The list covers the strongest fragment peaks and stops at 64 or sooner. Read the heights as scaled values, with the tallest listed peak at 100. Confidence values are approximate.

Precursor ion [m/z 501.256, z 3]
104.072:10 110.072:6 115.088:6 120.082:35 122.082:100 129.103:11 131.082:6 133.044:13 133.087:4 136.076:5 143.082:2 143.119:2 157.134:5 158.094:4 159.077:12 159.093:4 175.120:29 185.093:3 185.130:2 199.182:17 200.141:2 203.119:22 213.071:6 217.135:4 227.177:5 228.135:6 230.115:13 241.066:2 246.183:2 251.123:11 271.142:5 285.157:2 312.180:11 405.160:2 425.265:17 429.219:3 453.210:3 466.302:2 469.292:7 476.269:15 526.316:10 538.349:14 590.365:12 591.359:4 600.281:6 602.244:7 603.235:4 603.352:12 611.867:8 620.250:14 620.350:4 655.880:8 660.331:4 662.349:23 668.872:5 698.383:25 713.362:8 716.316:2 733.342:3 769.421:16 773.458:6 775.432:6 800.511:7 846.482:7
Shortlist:
#1 C(cam)PFTNIAC(cam)LLHR (secure)
Chemical formula: C65H104N20O17S2
Calculated monoisotopic mass: 1500.7330 Da
Matched intensity: 35%
Backbone bonds with an ion: 8 of 11
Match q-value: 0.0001
Neutral mass: 1500.746 Da
Ion assignments: H immonium at 110.072, F immonium at 120.082, a1 at 133.044, y1-NH3 at 158.094, y1 at 175.120, y2 at 312.180, b3 at 405.160, y3 at 425.265, y4 at 538.349, b5-H2O at 602.244, b5-NH3 at 603.235, b5 at 620.250, y11-H2O^2 at 662.349, y5 at 698.383, b6-NH3 at 716.316, b6 at 733.342, y6 at 769.421

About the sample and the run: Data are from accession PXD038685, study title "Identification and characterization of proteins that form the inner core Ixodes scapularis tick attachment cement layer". Species in the dataset: Ixodes scapularis and Oryctolagus cuniculus. Sample conditions: extract: urea protein extract, trypsin digest. The protease here was trypsin. Recorded on Q Exactive HF.